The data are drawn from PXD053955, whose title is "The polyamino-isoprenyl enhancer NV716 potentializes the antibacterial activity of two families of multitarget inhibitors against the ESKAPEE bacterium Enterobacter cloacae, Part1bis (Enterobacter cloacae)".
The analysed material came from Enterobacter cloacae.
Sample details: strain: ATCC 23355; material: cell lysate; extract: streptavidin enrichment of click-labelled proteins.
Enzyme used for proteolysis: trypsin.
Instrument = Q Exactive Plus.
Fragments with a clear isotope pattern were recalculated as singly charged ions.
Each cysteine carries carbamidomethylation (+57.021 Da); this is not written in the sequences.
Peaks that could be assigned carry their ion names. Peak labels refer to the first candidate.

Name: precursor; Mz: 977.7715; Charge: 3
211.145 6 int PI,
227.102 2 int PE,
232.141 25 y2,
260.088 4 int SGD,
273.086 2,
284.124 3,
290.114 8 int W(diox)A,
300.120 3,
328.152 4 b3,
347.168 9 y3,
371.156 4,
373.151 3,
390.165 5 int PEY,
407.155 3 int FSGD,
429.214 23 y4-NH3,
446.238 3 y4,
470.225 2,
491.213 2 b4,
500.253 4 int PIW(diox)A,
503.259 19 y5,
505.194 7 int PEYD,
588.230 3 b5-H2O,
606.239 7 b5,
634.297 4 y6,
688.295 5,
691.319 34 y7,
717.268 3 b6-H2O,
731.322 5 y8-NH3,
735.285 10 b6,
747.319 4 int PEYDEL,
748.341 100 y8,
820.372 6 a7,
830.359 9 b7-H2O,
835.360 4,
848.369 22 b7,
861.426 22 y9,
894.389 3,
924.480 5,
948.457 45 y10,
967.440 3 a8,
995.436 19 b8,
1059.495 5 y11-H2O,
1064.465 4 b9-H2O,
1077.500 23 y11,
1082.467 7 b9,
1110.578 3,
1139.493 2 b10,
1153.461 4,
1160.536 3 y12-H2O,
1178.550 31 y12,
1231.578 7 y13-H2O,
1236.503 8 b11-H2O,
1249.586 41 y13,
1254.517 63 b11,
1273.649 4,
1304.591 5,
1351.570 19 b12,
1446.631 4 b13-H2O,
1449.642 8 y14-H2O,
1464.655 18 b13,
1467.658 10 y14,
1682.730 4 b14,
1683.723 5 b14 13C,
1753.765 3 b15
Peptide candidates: {"TPEYDELFSGDPIW(diox)ATESIGGMGVDGR": "good"}
Modified residues: dioxidation on W14; Precursor mass error: +0.4 ppm; Share of listed intensity explained: 93%; Bonds covered: 23 of 26; Measured neutral mass: 2930.293 Da